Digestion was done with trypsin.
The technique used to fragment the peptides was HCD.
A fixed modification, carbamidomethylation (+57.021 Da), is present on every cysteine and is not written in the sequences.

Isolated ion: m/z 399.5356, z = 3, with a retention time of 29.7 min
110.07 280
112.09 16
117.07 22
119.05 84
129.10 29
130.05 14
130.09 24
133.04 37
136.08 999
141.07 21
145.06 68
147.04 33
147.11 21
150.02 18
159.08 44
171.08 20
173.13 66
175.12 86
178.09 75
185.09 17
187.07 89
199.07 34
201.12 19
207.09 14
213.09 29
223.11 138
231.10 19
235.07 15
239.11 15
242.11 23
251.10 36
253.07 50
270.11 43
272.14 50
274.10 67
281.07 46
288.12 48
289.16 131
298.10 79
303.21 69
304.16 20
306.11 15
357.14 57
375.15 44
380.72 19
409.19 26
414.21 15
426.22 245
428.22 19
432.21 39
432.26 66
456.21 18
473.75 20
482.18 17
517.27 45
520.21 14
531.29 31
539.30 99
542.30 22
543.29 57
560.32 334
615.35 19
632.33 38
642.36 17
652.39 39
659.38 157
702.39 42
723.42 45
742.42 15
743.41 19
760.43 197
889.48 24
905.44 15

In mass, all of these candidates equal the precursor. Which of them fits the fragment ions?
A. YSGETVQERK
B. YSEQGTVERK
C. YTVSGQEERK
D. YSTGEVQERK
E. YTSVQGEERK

A, peptide YSGETVQERK. b and y ion matches: 11 for A, 6 for B, 4 for C, 8 for D and 4 for E.

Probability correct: 99%
Peak annotations: 147.11 -> y1, 303.21 -> y2, 432.26 -> y3, 560.32 -> y4, 659.38 -> y5, 760.43 -> y6, 380.72 -> y6++, 889.48 -> y7, 473.75 -> y8++, 517.27 -> y9++, 251.10 -> b2, 129.10 -> y1-H2O, 130.09 -> y1-NH3, 542.30 -> y4-H2O, 543.29 -> y4-NH3, 642.36 -> y5-NH3, 742.42 -> y6-H2O, 743.41 -> y6-NH3, 520.21 -> b5-H2O, 223.11 -> a2, 117.07 -> int. SG-CO, 145.06 -> int. SG, 159.08 -> int. GE-CO, 173.13 -> int. TV-CO, 187.07 -> int. GE, 201.12 -> int. TV, 213.09 -> int. ET-H2O, 231.10 -> int. ET, 274.10 -> int. SGE, 288.12 -> int. GET, 375.15 -> int. SGET, 414.21 -> int. QER, 112.09 -> immonium R-NH3, 136.08 -> immonium Y